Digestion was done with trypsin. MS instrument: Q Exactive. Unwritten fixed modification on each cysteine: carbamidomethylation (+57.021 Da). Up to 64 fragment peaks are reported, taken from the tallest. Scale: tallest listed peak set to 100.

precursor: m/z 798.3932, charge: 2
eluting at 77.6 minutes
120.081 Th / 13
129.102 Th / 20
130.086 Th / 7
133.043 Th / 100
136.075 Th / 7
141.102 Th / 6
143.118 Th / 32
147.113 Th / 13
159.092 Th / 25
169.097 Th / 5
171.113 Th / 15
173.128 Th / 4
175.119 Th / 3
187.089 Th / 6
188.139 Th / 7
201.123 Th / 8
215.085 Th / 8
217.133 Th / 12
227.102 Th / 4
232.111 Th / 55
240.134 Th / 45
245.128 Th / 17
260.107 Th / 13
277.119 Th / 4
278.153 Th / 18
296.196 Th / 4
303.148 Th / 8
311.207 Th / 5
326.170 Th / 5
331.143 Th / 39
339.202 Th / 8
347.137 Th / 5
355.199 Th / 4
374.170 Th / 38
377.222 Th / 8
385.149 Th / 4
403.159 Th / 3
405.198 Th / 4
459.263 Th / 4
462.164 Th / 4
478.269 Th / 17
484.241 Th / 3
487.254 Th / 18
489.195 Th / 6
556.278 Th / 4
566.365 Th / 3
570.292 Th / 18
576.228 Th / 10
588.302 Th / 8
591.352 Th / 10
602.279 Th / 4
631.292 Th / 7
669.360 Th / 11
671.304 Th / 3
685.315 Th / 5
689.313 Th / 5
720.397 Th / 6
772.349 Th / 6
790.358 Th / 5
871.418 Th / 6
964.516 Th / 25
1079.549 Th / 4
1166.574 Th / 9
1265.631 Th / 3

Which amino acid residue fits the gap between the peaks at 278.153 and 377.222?
Measured gap 99.069 versus residue mass 99.068: a match to valine (V).

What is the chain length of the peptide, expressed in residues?
Residue count: 14.

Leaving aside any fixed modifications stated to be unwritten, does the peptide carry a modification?
Negative.

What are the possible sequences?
{"GLCVSDPFELTVMK": 0.99}

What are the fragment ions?
120.08 -> immonium F, 129.10 -> y1-H2O, 130.09 -> y1-NH3, 133.04 -> immonium C(cam), 143.12 -> a2, 147.11 -> y1, 171.11 -> b2, 278.15 -> y2, 303.15 -> a3, 331.14 -> b3, 347.14 -> internal CVS, 374.17 -> internal PFE, 377.22 -> y3, 462.16 -> internal CVSD, 478.27 -> y4, 487.25 -> internal PFEL, 489.20 -> internal DPFE, 588.30 -> internal PFELT, 591.35 -> y5, 720.40 -> y6, 964.52 -> y8, 1079.55 -> y9, 1166.57 -> y10

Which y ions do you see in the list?
y1, y2, y3, y4, y5, y6, y8, y9 and y10.

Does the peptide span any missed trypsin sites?
Missed cleavages: none.

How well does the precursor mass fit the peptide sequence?
Using the theoretical m/z of 798.3940, one obtains an error of -1.0 ppm.

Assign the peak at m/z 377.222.
The peak at m/z 377.222 is assigned to y3, which represents the last 3 residues (VMK), charge 1+.